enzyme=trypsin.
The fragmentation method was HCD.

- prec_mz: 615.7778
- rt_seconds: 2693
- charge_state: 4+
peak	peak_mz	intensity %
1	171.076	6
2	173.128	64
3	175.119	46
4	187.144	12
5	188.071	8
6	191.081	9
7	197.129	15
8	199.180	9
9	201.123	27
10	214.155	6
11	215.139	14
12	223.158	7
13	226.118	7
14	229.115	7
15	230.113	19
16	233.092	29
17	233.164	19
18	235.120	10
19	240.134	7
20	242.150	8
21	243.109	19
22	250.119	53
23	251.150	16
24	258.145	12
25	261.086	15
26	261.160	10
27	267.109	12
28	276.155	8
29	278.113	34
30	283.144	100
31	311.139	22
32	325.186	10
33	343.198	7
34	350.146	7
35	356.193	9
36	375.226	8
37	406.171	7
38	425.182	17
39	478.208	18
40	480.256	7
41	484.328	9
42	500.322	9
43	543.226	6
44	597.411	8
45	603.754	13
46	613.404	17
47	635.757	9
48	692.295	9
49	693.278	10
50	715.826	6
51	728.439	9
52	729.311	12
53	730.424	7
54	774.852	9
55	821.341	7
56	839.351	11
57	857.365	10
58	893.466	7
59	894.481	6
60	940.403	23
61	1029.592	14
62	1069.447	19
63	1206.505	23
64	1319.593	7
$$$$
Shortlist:
1. FYNYFLTQLHEM(ox)QNHC(pam)ER (low, 40%)
Observed mass: 2459.082 Da
Interpreted peaks: 175.119 is y1, 478.208 is y3, 729.311 is y5, 857.365 is y6, 635.757 is y9²⁺, 692.295 is y10²⁺, 311.139 is b2, 425.182 is b3, 839.351 is y6-H2O, 940.403 is y7-CH4SO, 1069.447 is y8-CH4SO, 1206.505 is y9-CH4SO, 603.754 is y9-CH4SO²⁺, 1319.593 is y10-CH4SO, 283.144 is a2, 325.186 is int. LTQ-H2O, 343.198 is int. LTQ, 480.256 is int. TQLH